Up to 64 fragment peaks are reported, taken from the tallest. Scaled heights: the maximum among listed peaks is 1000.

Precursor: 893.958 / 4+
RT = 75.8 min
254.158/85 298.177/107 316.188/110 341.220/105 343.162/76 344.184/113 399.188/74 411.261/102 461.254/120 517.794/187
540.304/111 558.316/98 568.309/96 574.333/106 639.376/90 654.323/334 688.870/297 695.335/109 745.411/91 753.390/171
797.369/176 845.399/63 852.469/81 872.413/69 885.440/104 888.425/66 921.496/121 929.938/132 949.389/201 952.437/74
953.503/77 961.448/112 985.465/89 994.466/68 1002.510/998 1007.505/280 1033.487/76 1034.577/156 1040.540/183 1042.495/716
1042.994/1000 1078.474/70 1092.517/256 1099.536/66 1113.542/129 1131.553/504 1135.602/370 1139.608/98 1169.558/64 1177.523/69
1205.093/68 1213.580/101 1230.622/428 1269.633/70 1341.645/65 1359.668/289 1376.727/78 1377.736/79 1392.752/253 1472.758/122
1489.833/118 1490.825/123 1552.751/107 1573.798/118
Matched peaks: y3 +PPK 341.220; y9 1135.602; y9++ 568.309; y15++ 929.938; y17++ +PQ 1042.495; y17+++ 695.335; y20++ +NDI 1213.580; b9 921.496; b9++ 461.254; b10 +L 1034.577; b10++ 517.794; b11++ +L 574.333; b13 +ND 1376.727; b13++ 688.870; b14 +I 1489.833; b14++ 745.411; b24++ 1341.645; y16-NH3++ 985.465; y17-H2O++ 1033.487; internal LND 343.162; y17++ 13C 1042.994; b13 13C 1377.736; b14 13C 1490.825
Leading candidate: KPGYHAPVALLNDIPQSTEQYDPFAEH[Carbamidomethyl]RPPK
Posterior probability: 25%
Lower-ranked matches: KPGYHAPVALLNDIPQSTEQYDPFAE[Carbamidomethyl]HRPPK - 10%

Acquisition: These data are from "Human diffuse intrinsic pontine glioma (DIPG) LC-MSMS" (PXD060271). Sampled organism(s): Homo sapiens. The peptides result from digestion with trypsin. Instrument: Q Exactive HF, HCD.